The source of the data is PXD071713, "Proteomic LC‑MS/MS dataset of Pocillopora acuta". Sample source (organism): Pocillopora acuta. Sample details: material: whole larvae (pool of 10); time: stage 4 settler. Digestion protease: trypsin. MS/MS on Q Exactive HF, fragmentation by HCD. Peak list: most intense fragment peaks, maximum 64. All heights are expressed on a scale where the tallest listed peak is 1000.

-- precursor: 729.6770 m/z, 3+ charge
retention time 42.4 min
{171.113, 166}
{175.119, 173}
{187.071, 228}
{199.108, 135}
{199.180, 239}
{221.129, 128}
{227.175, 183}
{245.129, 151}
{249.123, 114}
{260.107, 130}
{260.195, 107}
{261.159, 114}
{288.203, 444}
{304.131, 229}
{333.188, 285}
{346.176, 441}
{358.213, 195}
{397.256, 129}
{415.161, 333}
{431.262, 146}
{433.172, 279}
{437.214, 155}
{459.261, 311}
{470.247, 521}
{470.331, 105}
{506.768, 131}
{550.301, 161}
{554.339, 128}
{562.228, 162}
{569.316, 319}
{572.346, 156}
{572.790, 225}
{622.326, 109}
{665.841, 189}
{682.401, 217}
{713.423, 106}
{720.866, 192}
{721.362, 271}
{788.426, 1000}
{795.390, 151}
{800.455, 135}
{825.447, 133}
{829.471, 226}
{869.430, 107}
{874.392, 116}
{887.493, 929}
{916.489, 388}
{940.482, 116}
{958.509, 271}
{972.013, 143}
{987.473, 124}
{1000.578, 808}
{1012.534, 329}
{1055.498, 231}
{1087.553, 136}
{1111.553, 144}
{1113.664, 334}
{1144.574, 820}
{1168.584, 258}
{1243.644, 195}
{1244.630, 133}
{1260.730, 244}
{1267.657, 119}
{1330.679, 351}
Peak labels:
175.119 → y1
187.071 → b2
333.188 → y3
433.172 → b4-H2O
470.247 → y4
569.316 → y5
572.790 → y10^2
622.326 → y11^2
665.841 → y12^2
682.401 → y6
720.866 → y13-H2O^2
721.362 → y13-NH3^2
795.390 → y14^2
829.471 → y7
958.509 → y8
1087.553 → y9
1144.574 → y10
1243.644 → y11
1330.679 → y12
Best hit: EGYTFMQSVGEEFLVHGTR, firm, 99%
Mods: none | Theoretical neutral mass: 2186.0103 Da | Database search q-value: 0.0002 | From protein: SAP domain-containing protein (pdam_00020638, A0A3M6UY15) | Location: 395-413
Likely interfering peptide: TPFLLVGTQVDLR, 2+, precursor 729.92. Ions: b2 199.108, y2 288.203, b3 346.176, b4 459.261, b5 572.346, y7 788.426, y8 887.493, y9 1000.578, y10 1113.664, y11 1260.730